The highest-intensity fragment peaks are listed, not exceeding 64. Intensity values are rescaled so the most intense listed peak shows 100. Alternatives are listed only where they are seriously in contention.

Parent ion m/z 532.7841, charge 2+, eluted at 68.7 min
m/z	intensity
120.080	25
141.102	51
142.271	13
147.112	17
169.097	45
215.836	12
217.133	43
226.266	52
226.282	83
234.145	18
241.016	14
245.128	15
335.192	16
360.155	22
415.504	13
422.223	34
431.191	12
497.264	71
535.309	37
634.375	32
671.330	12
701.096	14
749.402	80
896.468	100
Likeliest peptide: APFDVLSTSK
Posterior probability: 99%
Modified residues: none; Chemical formula: C48H77N11O16; Theoretical neutral mass: 1063.5550 Da; Error: -1.2 ppm; Source protein: Small ribosomal subunit protein uS9c (rps9, O20029); Protein's organism: Chlamydomonas reinhardtii
Peak annotations:
896.468	y8
749.402	y7
497.264	y9^2
141.102	a2
169.097	b2
217.133	int PF-CO
535.309	y5
422.223	y4
634.375	y6
120.080	imm F
360.155	int PFD
234.145	y2
147.112	y1
335.192	y3
245.128	int PF
431.191	b4

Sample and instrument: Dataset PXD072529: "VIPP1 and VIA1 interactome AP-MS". The study's record names Synechocystis sp. PCC 6803 and Chlamydomonas reinhardtii. Experimental condition: extract: co-immunoprecipitation eluate, in-gel trypsin digest. The digesting enzyme was trypsin. For these spectra the fragmentation method was HCD.